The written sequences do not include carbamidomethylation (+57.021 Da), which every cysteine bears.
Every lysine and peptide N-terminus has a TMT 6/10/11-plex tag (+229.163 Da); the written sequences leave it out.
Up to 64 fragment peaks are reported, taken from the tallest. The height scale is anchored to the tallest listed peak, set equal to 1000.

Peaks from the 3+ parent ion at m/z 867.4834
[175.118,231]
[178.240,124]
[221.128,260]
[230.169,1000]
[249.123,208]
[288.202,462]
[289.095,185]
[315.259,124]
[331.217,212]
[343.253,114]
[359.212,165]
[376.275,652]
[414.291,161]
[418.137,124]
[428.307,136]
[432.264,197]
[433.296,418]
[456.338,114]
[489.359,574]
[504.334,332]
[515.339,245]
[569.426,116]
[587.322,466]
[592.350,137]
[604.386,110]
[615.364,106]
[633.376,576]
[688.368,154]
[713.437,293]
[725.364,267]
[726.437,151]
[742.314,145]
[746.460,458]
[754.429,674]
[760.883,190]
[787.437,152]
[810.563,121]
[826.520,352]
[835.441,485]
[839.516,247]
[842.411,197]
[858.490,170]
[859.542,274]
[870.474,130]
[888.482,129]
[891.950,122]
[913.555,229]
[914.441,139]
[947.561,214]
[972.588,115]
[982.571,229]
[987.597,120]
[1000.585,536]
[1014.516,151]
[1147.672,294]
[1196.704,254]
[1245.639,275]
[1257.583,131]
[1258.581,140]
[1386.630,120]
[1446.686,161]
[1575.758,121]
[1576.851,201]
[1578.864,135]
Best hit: VVSPTISSPVCQEQLIEAGK 99%
PTMs: only the fixed ones | Elemental formula: C108[13C]8H196N26[15N]2O36S | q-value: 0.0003 | Protein: Talin 2 (TLN2, A0ABI7ZL41) | Residues: 725-744 | Taxon: Felis catus | Observed mass: 2599.428 Da | Order taken from the database: V1-V2, P4-T5, P9-V10, C11-E13
Fragment assignments:
y_1+: 376.275
y_2+: 433.296
y_3+: 504.334
y_4+: 633.376
y_5+: 746.460
y_6+: 859.542
y_7+: 987.597
b_2+: 428.307
b_3+: 515.339
b_5+: 713.437
b_6+: 826.520
b_7+: 913.555
b_8+: 1000.585
b_10+: 1196.704
y_4-H2O+: 615.364
y_13-H2O++: 835.441
b_8-H2O+: 982.571
a_8+: 972.588
int. CQE: 418.137
int. PVCQEQ: 742.314
intact tag: 230.169

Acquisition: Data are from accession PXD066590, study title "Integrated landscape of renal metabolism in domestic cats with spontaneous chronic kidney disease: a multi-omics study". Sample origin: Felis catus. Sample conditions: material: kidney cortex. Proteolysis: trypsin. Instrument of acquisition: Orbitrap Fusion Lumos.